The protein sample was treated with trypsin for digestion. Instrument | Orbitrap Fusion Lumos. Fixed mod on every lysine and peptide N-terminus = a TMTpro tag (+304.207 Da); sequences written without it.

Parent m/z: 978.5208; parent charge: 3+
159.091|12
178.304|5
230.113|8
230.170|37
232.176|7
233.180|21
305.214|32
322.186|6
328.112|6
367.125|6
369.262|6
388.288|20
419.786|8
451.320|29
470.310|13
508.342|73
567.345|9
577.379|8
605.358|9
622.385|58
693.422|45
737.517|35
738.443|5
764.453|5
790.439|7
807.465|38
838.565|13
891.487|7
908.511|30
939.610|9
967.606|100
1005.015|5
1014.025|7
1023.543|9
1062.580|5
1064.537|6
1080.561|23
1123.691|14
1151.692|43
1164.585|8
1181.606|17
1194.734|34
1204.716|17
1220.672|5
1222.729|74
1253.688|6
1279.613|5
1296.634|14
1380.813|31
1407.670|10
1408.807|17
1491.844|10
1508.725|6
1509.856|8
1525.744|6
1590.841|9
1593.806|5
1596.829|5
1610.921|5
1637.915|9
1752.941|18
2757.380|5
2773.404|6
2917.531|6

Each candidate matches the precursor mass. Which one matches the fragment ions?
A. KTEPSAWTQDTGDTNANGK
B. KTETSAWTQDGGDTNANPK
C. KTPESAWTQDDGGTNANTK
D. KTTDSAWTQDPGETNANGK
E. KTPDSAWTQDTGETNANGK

Choice A (KTEPSAWTQDTGDTNANGK).

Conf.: 0.99
Ion assignments: 159.091 -> imm W, 230.113 -> internal-TQ, 305.214 -> intact tag, 369.262 -> b(1)++, 419.786 -> b(2)++, 451.320 -> y(1), 508.342 -> y(2), 567.345 -> b(5)-H2O++, 605.358 -> y(3)-NH3, 622.385 -> y(3), 693.422 -> y(4), 737.517 -> b(1), 790.439 -> y(5)-NH3, 807.465 -> y(5), 838.565 -> b(2), 891.487 -> y(6)-NH3, 908.511 -> y(6), 939.610 -> a(3), 967.606 -> b(3), 1005.015 -> b(13)-NH3++, 1023.543 -> y(7), 1080.561 -> y(8), 1123.691 -> a(5), 1151.692 -> b(5), 1164.585 -> y(9)-NH3, 1181.606 -> y(9), 1194.734 -> a(6), 1204.716 -> b(6)-H2O, 1222.729 -> b(6), 1279.613 -> y(10)-NH3, 1296.634 -> y(10), 1380.813 -> a(7), 1407.670 -> y(11)-NH3, 1408.807 -> b(7), 1491.844 -> b(8)-H2O, 1508.725 -> y(12)-NH3, 1509.856 -> b(8), 1525.744 -> y(12), 1637.915 -> b(9), 1752.941 -> b(10)